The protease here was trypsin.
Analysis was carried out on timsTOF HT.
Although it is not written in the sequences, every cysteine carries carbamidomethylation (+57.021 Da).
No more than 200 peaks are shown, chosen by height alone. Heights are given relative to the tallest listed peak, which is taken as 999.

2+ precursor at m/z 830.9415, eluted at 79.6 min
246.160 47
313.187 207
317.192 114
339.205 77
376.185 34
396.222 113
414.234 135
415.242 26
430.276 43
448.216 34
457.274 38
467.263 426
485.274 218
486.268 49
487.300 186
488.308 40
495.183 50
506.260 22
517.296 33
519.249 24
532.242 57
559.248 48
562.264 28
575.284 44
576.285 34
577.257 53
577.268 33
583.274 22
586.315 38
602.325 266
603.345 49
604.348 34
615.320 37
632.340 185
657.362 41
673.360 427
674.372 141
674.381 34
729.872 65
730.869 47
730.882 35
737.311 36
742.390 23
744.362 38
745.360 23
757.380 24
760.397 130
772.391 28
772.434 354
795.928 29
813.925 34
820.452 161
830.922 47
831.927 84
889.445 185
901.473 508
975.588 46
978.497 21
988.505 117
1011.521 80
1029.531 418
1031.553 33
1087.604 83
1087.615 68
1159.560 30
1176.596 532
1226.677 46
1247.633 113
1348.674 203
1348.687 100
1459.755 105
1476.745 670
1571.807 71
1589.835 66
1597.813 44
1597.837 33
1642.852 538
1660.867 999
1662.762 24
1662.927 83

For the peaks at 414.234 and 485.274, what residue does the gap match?
The step is 71.040; alanine (A) has residue mass 71.037 and matches it.

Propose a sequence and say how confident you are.
AIQTAFQEVADGLAAR
Posterior probability: 99%

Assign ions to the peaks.
246.160 -> y_2, 313.187 -> b_3, 317.192 -> y_3, 396.222 -> b_4-H2O, 414.234 -> b_4, 415.242 -> b_4 M+1, 430.276 -> y_4, 448.216 -> internal-QTAF, 457.274 -> a_5, 467.263 -> b_5-H2O, 485.274 -> b_5, 487.300 -> y_5, 506.260 -> y_10-H2O^2, 602.325 -> y_6, 604.348 -> a_6, 615.320 -> b_6-NH3, 632.340 -> b_6, 673.360 -> y_7, 729.872 -> y_14-H2O^2, 742.390 -> b_7-H2O, 760.397 -> b_7, 772.434 -> y_8, 889.445 -> b_8, 901.473 -> y_9, 988.505 -> b_9, 1011.521 -> y_10-H2O, 1029.531 -> y_10, 1159.560 -> y_11-NH3, 1176.596 -> y_11, 1247.633 -> y_12, 1348.687 -> y_13, 1476.745 -> y_14, 1571.807 -> y_15-H2O, 1589.835 -> y_15, 1660.867 -> parent

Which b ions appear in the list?
b3, b4, b5, b6, b7, b8 and b9.

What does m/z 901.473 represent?
m/z 901.473 is identified as y_9, representing the last 9 residues (EVADGLAAR), charge 1+.

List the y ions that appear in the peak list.
y2, y3, y4, y5, y6, y7, y8, y9, y10, y11, y12, y13, y14 and y15.